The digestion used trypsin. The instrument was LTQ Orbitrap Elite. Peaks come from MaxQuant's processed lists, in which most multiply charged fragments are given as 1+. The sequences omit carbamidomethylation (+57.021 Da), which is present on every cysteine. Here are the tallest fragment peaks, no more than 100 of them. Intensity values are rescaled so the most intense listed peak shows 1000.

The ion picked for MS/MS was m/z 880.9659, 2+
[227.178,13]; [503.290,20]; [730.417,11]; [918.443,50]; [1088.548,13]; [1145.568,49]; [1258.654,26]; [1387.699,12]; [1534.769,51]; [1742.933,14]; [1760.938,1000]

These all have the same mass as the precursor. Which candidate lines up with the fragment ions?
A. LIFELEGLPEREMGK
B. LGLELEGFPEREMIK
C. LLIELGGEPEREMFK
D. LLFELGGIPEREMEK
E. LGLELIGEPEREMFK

LLFELGGIPEREMEK, choice D.

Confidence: 0.99
Identified fragments: 227.178 (b2), 503.290 (b4), 730.417 (b7), 918.443 (y7), 1088.548 (y9), 1145.568 (y10), 1258.654 (y11), 1387.699 (y12), 1534.769 (y13), 1760.938 (precursor)